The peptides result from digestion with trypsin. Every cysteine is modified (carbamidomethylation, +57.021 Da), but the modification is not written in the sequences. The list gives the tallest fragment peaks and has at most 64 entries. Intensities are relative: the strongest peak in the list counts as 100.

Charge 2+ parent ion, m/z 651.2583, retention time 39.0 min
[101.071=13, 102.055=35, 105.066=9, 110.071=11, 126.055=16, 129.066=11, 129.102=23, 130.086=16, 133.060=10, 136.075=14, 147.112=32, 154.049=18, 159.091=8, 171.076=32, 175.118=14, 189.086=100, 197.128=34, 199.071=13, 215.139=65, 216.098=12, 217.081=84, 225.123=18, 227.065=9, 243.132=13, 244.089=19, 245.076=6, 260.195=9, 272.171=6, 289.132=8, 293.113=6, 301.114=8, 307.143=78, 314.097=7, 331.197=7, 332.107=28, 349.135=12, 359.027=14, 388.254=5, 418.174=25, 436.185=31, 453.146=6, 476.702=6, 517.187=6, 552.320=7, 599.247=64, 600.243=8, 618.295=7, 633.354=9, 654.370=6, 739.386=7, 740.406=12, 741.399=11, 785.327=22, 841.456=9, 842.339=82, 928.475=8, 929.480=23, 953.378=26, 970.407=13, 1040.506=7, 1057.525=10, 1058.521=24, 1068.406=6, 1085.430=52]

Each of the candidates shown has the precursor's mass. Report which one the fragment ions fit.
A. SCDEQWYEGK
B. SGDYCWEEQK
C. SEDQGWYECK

C.

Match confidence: firm
Fragment assignments:
101.071 immonium Q
102.055 immonium E
129.102 y1-H2O
130.086 y1-NH3
136.075 immonium Y
147.112 y1
159.091 immonium W
189.086 a2
199.071 b2-H2O
216.098 int(DQ-CO)
217.081 b2
227.065 int(ED-H2O)
244.089 int(DQ)
245.076 int(ED)
289.132 y2-H2O
293.113 int(YE)
301.114 int(DQG)
307.143 y2
314.097 b3-H2O
332.107 b3
418.174 y3-H2O
436.185 y3
453.146 int(YEC)
476.702 y7-H2O++
517.187 b5
599.247 y4
600.243 y4 13C
785.327 y5
842.339 y6
953.378 y7-NH3
970.407 y7
1068.406 y8-NH3
1085.430 y8